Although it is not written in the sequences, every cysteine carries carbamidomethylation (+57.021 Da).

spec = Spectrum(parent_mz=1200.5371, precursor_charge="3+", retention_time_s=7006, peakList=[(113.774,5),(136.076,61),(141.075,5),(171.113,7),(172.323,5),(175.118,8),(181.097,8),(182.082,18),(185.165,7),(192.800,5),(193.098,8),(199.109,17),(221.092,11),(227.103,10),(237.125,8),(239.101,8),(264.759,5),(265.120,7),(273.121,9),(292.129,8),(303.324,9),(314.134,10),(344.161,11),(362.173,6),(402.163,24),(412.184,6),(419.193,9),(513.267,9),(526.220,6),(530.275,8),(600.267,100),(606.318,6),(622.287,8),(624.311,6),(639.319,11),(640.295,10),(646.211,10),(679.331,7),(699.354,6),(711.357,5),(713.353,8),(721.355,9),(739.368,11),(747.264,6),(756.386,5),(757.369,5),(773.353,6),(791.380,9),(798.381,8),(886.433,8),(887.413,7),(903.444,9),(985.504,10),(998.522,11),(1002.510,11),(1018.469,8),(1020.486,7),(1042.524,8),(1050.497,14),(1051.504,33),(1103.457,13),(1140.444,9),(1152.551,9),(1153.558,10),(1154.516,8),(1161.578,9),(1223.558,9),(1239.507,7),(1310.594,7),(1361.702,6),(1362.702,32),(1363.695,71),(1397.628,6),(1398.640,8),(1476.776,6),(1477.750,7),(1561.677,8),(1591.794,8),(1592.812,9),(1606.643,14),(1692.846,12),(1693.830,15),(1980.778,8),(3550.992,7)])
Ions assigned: [(600.267, "y5"), (136.076, "immonium Y"), (402.163, "y3"), (182.082, "y1"), (1103.457, "y20^2"), (639.319, "b7-H2O"), (739.368, "b8-NH3"), (221.092, "y2-H2O"), (1002.510, "b10"), (646.211, "internal PESCGD"), (640.295, "b7-NH3"), (314.134, "internal PES"), (985.504, "b10-NH3"), (513.267, "b5"), (1223.558, "y11"), (419.193, "internal PTYG"), (903.444, "b9"), (239.101, "y2"), (713.353, "y6"), (1398.640, "y13 isotope"), (886.433, "b9-NH3"), (1042.524, "b11-NH3"), (292.129, "internal GAY"), (1310.594, "y12"), (185.165, "a2"), (1397.628, "y13"), (756.386, "b8")]
Proposed peptide: LVDNAGSVFVGAYTPESCGDYSSGTNHTLPTYGY 0.90
Mods: only the fixed ones
Elemental formula: C158H227N39O56S
Calculated monoisotopic mass: 3598.5835 Da
Precursor mass error: +1.7 ppm
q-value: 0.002
Peptide ends: one end was not made by the enzyme
Stretches of unproven order: L1-A5, G6-V8, G11-T14, P15-Y21, G24-T28, P30-T31

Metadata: Enzymatic digestion was performed using trypsin. The experiment used HCD for fragmentation.